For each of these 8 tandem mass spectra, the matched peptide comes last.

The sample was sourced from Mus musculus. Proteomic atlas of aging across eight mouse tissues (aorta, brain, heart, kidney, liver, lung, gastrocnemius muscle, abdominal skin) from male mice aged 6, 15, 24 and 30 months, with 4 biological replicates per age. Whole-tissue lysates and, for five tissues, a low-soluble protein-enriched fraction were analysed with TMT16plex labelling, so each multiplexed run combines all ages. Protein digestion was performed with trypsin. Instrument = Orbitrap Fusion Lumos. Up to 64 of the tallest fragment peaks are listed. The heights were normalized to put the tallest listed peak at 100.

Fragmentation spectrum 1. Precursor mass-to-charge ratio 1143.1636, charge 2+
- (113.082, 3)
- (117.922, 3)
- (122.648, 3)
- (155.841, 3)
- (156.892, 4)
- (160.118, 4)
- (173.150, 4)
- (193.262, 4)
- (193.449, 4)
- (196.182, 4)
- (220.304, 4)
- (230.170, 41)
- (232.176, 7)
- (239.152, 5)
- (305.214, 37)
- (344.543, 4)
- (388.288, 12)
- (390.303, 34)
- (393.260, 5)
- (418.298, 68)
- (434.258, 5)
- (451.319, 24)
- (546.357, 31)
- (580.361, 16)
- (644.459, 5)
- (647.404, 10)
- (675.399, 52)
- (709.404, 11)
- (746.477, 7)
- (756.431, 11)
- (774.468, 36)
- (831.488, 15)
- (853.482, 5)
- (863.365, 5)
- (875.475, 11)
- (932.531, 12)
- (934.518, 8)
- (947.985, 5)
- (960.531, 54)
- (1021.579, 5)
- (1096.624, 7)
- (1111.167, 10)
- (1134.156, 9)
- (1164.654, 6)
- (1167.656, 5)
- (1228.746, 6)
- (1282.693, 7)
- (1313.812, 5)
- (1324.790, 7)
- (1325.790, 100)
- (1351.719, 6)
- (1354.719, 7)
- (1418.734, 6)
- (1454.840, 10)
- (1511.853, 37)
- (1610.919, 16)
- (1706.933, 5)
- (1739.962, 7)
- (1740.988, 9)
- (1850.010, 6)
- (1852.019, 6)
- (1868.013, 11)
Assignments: 1325.790 is y6 | 418.298 is b1 | 960.531 is b6 | 675.399 is b3 | 1511.853 is y8 | 305.214 is cleaved tag | 774.468 is b4 | 390.303 is a1 | 546.357 is b2 | 451.319 is y1 | 1610.919 is y9 | 580.361 is y2 | 831.488 is b5 | 932.531 is a6 | 1868.013 is y11 | 875.475 is internal PSK[+304.2071]EE | 709.404 is y3 | 756.431 is y8++ | 1454.840 is y7 | 647.404 is a3 | 1134.156 is parent-H2O++ | 934.518 is y11++ | 746.477 is a4 | 1739.962 is y10 | 1850.010 is y11-H2O | 1228.746 is y5 | 853.482 is b10++
Proposed peptide: [+304.2071]-IQEVGEPSK[+304.2071]EEK[+304.2071]
Assignment confidence: high
Formula: C82[13C]21H172N18[15N]6O32; Monoisotopic mass: 2284.3096 Da; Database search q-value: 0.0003; Protein match: Translocation protein SEC62 (Sec62, Q8BU14); Position in protein: 11-22; Protein's organism: Mus musculus

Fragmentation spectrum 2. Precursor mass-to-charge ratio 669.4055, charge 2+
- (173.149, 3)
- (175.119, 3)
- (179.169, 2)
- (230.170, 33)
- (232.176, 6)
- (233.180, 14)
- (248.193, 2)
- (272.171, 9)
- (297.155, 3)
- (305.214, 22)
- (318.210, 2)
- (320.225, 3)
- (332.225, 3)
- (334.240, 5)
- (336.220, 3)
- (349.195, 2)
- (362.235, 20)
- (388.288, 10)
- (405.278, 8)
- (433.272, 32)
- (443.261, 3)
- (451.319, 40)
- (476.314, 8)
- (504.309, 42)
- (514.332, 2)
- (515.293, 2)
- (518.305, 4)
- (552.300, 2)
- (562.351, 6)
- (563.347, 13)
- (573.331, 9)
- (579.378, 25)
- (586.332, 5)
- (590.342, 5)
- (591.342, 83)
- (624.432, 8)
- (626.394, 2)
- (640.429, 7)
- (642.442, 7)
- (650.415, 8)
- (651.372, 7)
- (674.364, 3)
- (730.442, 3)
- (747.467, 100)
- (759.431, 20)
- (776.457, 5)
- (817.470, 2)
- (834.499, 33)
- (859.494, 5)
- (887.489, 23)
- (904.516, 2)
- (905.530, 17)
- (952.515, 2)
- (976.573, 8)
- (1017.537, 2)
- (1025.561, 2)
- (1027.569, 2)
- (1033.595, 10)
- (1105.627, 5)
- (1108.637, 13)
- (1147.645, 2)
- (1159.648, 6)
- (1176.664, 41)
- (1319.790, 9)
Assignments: 747.467 is y4 | 591.342 is b4 | 504.309 is b3 | 451.319 is y1 | 834.499 is y5 | 433.272 is b2 | 579.378 is y2 | 887.489 is b7 | 305.214 is cleaved tag | 759.431 is b6 | 362.235 is b1 | 905.530 is y6 | 563.347 is a4 | 573.331 is b4-H2O | 405.278 is a2 | 476.314 is a3 | 650.415 is y3 | 976.573 is y7 | 562.351 is y2-NH3 | 859.494 is a7 | 334.240 is a1 | 297.155 is internal PAQ | 730.442 is y4-NH3 | 817.470 is y5-NH3
Proposed peptide: [+304.2071]-GAASPAQK[+304.2071]
Assignment confidence: high
Formula: C46[13C]14H102N12[15N]4O17; Monoisotopic mass: 1336.7960 Da; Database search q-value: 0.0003; Protein match: Microtubule-associated protein tau (Mapt, P10637); Position in protein: 448-455; Protein's organism: Mus musculus

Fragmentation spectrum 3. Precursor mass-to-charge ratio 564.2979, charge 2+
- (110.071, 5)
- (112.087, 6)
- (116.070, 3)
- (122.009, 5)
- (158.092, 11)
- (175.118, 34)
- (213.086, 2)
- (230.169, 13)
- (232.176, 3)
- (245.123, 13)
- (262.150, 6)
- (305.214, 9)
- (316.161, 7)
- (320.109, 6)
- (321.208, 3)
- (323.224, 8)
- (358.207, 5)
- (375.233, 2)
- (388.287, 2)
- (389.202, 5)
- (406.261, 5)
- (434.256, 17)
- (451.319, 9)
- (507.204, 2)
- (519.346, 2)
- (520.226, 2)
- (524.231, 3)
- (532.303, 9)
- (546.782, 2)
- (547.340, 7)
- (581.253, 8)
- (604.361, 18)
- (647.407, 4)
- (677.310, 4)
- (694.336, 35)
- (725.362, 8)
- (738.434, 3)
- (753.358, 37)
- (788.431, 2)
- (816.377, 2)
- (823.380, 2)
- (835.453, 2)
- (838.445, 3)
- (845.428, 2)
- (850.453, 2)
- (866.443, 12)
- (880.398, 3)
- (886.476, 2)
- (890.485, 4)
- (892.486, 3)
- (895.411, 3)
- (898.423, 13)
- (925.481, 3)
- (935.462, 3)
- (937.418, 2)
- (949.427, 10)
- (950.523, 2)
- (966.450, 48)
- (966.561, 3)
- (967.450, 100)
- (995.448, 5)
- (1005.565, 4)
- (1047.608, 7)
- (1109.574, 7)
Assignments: 753.358 is b4 | 694.336 is y6 | 175.118 is y1 | 604.361 is b3 | 434.256 is b1 | 245.123 is y2-NH3 | 866.443 is b5 | 158.092 is y1-NH3 | 305.214 is cleaved tag | 725.362 is a4 | 581.253 is y5 | 547.340 is b2 | 112.087 is imm. R-NH3 | 320.109 is internal LGC[+45.9877] | 262.150 is y2 | 358.207 is y3-NH3 | 406.261 is a1 | 677.310 is y6-NH3 | 935.462 is b6-H2O | 838.445 is a5 | 524.231 is y4 | 519.346 is a2 | 507.204 is y4-NH3 | 375.233 is y3
Proposed peptide: [+304.2071]-ELGC[+45.9877]LSR
Assignment confidence: fairly high
Protein match: Sorting and assembly machinery component 50 homolog (Samm50, Q8BGH2); Position in protein: 234-240; Protein's organism: Mus musculus

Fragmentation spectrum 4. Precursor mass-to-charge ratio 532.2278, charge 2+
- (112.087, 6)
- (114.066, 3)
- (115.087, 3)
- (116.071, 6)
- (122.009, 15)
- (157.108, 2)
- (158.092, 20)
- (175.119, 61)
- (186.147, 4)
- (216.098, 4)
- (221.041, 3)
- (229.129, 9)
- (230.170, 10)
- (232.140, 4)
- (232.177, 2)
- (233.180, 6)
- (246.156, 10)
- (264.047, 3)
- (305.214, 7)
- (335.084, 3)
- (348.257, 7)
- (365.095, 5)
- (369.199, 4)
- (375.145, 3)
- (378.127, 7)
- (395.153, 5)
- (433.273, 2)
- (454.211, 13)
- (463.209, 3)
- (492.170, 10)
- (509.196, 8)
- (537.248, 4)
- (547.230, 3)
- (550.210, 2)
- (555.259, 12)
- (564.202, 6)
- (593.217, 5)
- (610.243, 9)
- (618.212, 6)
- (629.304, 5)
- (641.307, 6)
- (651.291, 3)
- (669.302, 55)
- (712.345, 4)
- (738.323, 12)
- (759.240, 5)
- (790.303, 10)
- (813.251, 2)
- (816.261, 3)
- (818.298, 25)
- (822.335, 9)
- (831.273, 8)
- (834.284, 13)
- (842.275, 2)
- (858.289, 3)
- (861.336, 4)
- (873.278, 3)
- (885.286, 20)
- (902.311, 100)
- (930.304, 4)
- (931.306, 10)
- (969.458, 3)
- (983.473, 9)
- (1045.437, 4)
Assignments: 175.119 is y1 | 669.302 is b4 | 818.298 is b5 | 158.092 is y1-NH3 | 454.211 is b1 | 555.259 is b2 | 246.156 is y2 | 790.303 is a5 | 492.170 is y5-NH3 | 229.129 is y2-NH3 | 610.243 is y6 | 509.196 is y5 | 378.127 is y3-NH3 | 305.214 is cleaved tag | 641.307 is a4 | 112.087 is imm. R-NH3 | 593.217 is y6-NH3 | 395.153 is y3 | 365.095 is internal TGGC[+45.9877] | 216.098 is internal TGG | 537.248 is b2-H2O | 221.041 is internal C[+45.9877]A | 264.047 is internal GGC[+45.9877] | 651.291 is b4-H2O | 335.084 is internal GGC[+45.9877]A | 157.108 is y1-H2O
Proposed peptide: [+304.2071]-C[+45.9877]TGGC[+45.9877]AR
Assignment confidence: fairly high
Protein match: Transmembrane 4 L6 family member 4 (Tm4sf4, Q91XD3); Position in protein: 2-8; Protein's organism: Mus musculus

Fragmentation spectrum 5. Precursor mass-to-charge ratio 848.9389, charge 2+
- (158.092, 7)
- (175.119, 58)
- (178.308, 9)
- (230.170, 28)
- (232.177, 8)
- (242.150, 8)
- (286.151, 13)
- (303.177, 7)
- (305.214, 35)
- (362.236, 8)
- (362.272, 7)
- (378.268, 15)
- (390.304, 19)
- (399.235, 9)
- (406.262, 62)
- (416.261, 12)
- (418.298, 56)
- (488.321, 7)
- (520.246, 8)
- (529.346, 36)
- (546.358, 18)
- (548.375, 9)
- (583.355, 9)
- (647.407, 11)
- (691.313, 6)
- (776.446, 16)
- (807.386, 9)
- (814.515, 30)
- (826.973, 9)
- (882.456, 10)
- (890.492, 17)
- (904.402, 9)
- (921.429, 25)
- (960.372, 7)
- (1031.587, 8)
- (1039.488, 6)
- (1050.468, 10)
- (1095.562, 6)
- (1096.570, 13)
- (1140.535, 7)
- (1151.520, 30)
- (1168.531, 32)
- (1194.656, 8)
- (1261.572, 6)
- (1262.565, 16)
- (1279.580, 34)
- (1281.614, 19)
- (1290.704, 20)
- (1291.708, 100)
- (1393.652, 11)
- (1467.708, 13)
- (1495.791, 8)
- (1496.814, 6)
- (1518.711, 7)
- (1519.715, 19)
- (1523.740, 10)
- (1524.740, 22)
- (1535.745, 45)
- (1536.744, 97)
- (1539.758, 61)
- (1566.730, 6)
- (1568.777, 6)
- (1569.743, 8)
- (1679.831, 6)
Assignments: 175.119 is y1 | 418.298 is b1 | 529.346 is y4 | 305.214 is cleaved tag | 1279.580 is y10 | 1168.531 is b7 | 1151.520 is y9 | 921.429 is y7 | 1281.614 is b8 | 390.304 is a1 | 546.358 is b2 | 890.492 is b5 | 776.446 is b4 | 286.151 is y2-NH3 | 416.261 is y3 | 647.407 is b3 | 1050.468 is y8 | 399.235 is y3-NH3 | 904.402 is y7-NH3 | 807.386 is y6 | 303.177 is y2 | 1140.535 is a7 | 158.092 is y1-NH3 | 1039.488 is b6 | 1261.572 is y10-H2O
Proposed peptide: [+304.2071]-LQTENC[+45.9877]ELLQR
Assignment confidence: fairly high
Protein match: General vesicular transport factor p115 (Uso1, Q9Z1Z0); Position in protein: 811-821; Protein's organism: Mus musculus

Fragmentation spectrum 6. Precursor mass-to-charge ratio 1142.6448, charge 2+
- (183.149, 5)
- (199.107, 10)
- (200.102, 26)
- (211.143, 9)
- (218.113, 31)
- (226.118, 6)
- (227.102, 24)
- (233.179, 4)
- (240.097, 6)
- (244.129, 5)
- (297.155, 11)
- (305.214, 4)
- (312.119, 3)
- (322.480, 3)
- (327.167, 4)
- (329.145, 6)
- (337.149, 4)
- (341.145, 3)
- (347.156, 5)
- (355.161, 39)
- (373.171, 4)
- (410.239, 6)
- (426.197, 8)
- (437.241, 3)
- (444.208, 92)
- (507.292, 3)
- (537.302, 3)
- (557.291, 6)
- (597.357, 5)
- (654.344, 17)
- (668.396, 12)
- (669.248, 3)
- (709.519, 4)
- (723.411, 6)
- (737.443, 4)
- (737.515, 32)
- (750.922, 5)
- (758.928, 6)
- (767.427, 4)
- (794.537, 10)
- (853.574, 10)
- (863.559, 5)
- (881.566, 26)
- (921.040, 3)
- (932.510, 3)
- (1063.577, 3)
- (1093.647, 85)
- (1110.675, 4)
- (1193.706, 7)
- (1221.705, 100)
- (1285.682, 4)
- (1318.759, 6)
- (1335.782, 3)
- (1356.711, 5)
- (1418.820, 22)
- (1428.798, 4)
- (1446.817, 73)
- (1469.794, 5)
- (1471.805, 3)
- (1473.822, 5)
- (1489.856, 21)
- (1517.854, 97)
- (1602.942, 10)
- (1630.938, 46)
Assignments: 1221.705 is b6 | 1517.854 is b9 | 444.208 is y4 | 1093.647 is b5 | 1446.817 is b8 | 1630.938 is b10 | 355.161 is internal PEQ | 737.515 is b1 | 218.113 is y2 | 881.566 is b3 | 200.102 is y2-H2O | 227.102 is internal PE | 1418.820 is a8 | 1489.856 is a9 | 654.344 is y6 | 297.155 is internal PQA | 199.107 is internal PE-CO | 794.537 is b2 | 1602.942 is a10 | 853.574 is a3 | 211.143 is internal LP | 426.197 is y4-H2O | 1193.706 is a6 | 557.291 is y5 | 410.239 is internal PQAL | 1318.759 is b7 | 226.118 is internal QP | 329.145 is y3-H2O | 863.559 is b3-H2O | 750.922 is b9-NH3++ | 183.149 is internal LP-CO | 347.156 is y3 | 709.519 is a1 | 305.214 is cleaved tag | 337.149 is internal PEQ-H2O | 767.427 is y7 | 1428.798 is b8-H2O | 341.145 is internal PDQ | 921.040 is b12++ | 437.241 is internal PLPE | 1063.577 is y10 | 507.292 is internal PQALP
Proposed peptide: [+304.2071]-K[+304.2071]GSPDQPQALPLPEQA
Assignment confidence: high
Formula: C89[13C]14H168N22[15N]4O31; Monoisotopic mass: 2283.2720 Da; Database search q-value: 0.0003; Protein match: Apolipoprotein A-IV (Apoa4, P06728); Position in protein: 361-376; Protein's organism: Mus musculus

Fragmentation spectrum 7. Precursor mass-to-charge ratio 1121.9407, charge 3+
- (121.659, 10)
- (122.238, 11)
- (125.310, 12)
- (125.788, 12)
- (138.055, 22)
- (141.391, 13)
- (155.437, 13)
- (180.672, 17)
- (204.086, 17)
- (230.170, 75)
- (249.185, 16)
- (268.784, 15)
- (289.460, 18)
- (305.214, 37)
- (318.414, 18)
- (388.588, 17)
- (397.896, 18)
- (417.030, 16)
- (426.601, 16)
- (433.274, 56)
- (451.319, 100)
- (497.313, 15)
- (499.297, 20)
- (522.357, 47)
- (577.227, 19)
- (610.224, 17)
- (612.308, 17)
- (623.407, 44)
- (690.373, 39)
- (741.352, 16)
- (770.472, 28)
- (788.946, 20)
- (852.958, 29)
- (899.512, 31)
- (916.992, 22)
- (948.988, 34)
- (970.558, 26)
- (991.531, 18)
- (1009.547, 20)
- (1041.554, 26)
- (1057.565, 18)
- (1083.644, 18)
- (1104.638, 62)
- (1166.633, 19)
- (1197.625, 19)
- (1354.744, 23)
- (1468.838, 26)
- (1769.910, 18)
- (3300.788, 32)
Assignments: 451.319 is y1 | 433.274 is b1 | 522.357 is y2 | 623.407 is y3 | 690.373 is b4 | 305.214 is cleaved tag | 948.988 is b11++ | 899.512 is y5 | 770.472 is y4 | 970.558 is y6 | 1354.744 is y10 | 1197.625 is b16++ | 1083.644 is y7
Proposed peptide: [+304.2071]-QAADQM[+15.9949]K[+304.2071]NQEQLAAELAEFTAK[+304.2071]
Assignment confidence: high
Formula: C127[13C]21H242N32[15N]6O47S; Monoisotopic mass: 3362.7962 Da; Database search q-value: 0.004; Protein match: Radixin (Rdx, P26043); Position in protein: 406-427; Protein's organism: Mus musculus

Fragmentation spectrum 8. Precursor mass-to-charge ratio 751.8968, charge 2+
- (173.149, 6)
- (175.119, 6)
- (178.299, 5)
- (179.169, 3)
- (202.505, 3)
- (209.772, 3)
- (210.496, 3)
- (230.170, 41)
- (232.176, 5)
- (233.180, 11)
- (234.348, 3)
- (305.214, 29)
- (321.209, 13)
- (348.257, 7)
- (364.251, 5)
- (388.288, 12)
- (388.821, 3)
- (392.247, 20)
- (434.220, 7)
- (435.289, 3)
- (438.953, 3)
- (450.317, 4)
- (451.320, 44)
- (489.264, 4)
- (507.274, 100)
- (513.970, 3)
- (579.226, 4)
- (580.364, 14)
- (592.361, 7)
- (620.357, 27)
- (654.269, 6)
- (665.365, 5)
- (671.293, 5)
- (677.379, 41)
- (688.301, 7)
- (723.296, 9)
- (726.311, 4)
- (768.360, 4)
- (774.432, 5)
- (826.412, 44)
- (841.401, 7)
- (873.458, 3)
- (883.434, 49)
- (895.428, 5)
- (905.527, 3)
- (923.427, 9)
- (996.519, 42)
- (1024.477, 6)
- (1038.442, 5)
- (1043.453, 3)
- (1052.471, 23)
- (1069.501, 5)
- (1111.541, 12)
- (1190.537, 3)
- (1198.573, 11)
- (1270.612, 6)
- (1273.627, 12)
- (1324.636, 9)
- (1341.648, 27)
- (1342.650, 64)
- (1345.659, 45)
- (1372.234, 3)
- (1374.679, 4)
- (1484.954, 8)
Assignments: 507.274 is b2 | 883.434 is y5 | 826.412 is y4 | 451.320 is y1 | 996.519 is y6 | 677.379 is b4 | 305.214 is cleaved tag | 620.357 is b3 | 1052.471 is b7 | 392.247 is b1 | 580.364 is y2 | 1111.541 is y7 | 923.427 is b6 | 592.361 is a3 | 1024.477 is a7 | 774.432 is b5 | 895.428 is a6 | 364.251 is a1 | 489.264 is b2-H2O
Proposed peptide: [+304.2071]-SDLGPC[+45.9877]EK[+304.2071]
Assignment confidence: fairly high
Protein match: Luc7-like protein 3 (Luc7l3, Q5SUF2); Position in protein: 53-60; Protein's organism: Mus musculus